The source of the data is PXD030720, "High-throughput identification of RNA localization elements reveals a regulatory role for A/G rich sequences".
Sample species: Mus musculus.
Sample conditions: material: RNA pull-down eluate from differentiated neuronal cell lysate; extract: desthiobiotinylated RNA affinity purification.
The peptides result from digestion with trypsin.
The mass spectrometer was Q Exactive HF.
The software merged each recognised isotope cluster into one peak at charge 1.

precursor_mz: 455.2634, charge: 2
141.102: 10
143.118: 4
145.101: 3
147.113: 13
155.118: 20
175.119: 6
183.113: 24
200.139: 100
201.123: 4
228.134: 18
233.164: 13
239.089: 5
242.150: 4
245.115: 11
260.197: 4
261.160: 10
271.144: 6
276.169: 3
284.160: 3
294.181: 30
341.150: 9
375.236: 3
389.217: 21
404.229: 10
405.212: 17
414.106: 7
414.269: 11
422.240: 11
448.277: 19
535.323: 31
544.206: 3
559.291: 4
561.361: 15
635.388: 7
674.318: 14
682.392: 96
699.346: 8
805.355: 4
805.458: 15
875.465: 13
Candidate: NIFLQFK (prob. 0.98)
Mods: none; Formula: C45H68N10O10; Bonds covered: 5 of 6; Protein: Double-stranded RNA-specific adenosine deaminase (Adar, Q99MU3); Position in protein: 1109-1115; Measured neutral mass: 908.512 Da; Residues the ladder does not order: N1-I2
Ions assigned: y1 = 147.113, y2 = 294.181, y3 = 422.240, y4 = 535.323, y5 = 682.392, b2 = 228.134, y2-H2O = 276.169, y3-H2O = 404.229, y3-NH3 = 405.212, a2 = 200.139, internal-IF-CO = 233.164, internal-LQ = 242.150, internal-IF = 261.160, internal-FLQ = 389.217